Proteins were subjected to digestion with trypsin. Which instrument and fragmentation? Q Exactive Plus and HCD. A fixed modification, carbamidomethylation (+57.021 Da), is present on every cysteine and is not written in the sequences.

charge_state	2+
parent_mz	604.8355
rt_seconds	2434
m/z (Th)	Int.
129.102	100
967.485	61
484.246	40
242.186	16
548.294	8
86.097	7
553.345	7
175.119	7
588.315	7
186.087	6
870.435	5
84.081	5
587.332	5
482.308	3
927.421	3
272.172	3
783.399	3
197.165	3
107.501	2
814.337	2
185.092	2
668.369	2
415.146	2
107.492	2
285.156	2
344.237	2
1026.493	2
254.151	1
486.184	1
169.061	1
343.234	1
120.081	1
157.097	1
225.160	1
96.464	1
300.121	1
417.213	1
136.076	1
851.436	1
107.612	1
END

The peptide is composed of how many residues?
Peptide length = 11 residues.

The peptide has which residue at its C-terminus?
Arginine, i.e. R.

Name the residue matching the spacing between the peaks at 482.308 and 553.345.
Difference 71.037, in line with alanine (A) (residue mass 71.037).

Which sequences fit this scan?
IKPSDDAPIPR
Confidence in the match: very high, 99%

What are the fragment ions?
y(1): 175.119
y(2): 272.172
y(4): 482.308
y(5): 553.345
y(6): 668.369
y(7): 783.399
y(8): 870.435
y(9): 967.485
y(9)++: 484.246
y(10)++: 548.294
b(2): 242.186
b(2)-NH3: 225.160
internal PS-CO: 157.097
internal PS: 185.092
internal PSD: 300.121
internal PSDD: 415.146
internal PSDDA: 486.184
immonium K-NH3: 84.081
immonium L/I: 86.097

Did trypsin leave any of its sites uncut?
No site was missed.

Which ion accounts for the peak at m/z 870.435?
m/z 870.435 is labelled y(8), which refers to the last 8 residues (SDDAPIPR), charge 1+.